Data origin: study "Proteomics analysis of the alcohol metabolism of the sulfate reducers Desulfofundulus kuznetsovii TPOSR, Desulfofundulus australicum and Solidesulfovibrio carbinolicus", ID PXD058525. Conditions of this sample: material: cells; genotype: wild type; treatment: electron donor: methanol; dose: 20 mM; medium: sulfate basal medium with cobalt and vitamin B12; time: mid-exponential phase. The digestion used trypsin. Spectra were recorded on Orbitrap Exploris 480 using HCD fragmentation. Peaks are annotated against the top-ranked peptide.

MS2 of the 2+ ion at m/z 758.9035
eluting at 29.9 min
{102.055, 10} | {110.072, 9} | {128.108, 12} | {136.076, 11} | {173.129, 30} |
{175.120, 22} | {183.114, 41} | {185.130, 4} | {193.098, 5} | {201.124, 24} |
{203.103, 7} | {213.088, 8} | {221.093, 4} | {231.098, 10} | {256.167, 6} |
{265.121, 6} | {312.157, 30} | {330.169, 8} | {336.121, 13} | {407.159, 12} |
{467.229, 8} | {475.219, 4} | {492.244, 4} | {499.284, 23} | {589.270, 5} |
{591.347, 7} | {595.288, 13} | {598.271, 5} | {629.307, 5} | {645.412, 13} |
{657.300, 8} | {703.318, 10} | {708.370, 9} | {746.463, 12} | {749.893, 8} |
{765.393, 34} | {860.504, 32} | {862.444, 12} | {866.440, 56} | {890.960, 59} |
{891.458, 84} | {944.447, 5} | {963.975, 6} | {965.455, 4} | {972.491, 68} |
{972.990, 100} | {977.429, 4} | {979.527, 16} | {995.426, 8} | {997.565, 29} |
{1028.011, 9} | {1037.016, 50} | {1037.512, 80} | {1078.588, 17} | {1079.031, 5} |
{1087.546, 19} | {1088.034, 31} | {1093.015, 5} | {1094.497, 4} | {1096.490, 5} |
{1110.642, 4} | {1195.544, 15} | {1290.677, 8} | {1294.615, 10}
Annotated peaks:
* 175.120 = y1
* 645.412 = y5
* 746.463 = y6
* 860.504 = y7
* 997.565 = y8
* 499.284 = y8++
* 1110.642 = y9
* 591.347 = y10++
* 221.093 = b2
* 336.121 = b3
* 407.159 = b4
* 657.300 = b6
* 193.098 = a2
* 629.307 = a6
* 749.893 = precursor-H2O++
* 110.072 = imm H
* 136.076 = imm Y
Assignment: GYDALHNTPLFIR
Probability correct: 99%
Chemical formula: C70H105N19O19; Calculated mass: 1515.7834 Da; Precursor mass error: +6.0 ppm; Explained intensity: 18%; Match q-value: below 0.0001; Measured neutral mass: 1515.792 Da
Apparently also in the isolation window: VTEYGGGRYPDVITGLQYER (3+, m/z 758.38): b2 201.124, b3 330.169, y3 467.229, y4 595.288, y5 708.370, y6 765.393, y7 866.440, y8 979.527, y9 1078.588, b11 1195.544, y11 1290.677, b12 1294.615